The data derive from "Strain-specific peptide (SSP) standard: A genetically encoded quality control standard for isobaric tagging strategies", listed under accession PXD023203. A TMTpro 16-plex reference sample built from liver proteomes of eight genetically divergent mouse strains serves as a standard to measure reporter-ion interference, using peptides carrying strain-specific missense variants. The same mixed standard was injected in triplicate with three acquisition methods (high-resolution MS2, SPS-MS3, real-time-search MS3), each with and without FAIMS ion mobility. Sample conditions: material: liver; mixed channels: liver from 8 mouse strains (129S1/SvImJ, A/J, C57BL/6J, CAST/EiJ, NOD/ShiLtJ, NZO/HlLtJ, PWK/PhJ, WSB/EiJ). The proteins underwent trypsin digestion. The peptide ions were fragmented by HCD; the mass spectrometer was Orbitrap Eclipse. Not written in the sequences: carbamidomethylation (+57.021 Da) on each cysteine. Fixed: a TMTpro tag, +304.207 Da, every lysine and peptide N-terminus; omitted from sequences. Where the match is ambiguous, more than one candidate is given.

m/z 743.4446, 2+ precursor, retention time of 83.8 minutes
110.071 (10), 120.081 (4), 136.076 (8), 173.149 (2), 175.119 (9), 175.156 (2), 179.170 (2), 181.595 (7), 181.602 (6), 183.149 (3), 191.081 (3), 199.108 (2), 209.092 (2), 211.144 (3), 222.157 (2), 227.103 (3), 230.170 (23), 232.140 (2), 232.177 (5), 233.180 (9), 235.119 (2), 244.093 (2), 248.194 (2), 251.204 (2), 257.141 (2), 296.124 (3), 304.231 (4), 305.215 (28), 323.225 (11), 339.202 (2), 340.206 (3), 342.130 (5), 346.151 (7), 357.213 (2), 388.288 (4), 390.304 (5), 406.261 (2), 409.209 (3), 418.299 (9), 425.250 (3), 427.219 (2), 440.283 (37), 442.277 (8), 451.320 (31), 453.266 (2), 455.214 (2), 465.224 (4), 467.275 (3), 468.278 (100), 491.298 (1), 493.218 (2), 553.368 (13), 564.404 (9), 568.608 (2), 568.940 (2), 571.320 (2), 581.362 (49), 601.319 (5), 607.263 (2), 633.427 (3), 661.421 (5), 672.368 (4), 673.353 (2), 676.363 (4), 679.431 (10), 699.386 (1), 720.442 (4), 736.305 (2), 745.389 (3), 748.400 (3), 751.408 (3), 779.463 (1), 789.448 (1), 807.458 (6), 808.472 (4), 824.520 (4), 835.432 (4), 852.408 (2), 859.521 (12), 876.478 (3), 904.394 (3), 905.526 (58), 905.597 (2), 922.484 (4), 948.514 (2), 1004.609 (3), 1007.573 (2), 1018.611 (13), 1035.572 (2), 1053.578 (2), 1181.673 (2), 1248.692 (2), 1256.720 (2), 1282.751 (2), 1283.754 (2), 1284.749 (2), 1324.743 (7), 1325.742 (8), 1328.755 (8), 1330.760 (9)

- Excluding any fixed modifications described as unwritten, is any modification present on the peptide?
  Yes, the peptide bears formylation on S5.

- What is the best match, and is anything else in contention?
  YLPES(+27.99)LK
Reliability: very likely

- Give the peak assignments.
  451.320  y1
564.404  y2
679.431  y3
808.472  y4
905.526  y5
453.266  y5^2
1018.611  y6
468.278  b1
581.362  b2
807.458  b4
922.484  b5
1035.572  b6
661.421  y3-H2O
789.448  b4-H2O
440.283  a1
553.368  a2
779.463  a4
1007.573  a6
183.149  int(LP-CO)
199.108  int(PE-CO)
209.092  int(PE-H2O)
211.144  int(LP)
227.103  int(PE)
342.130  int(PES(+27.99))
455.214  int(LPES(+27.99))
136.076  imm. Y
305.215  whole tag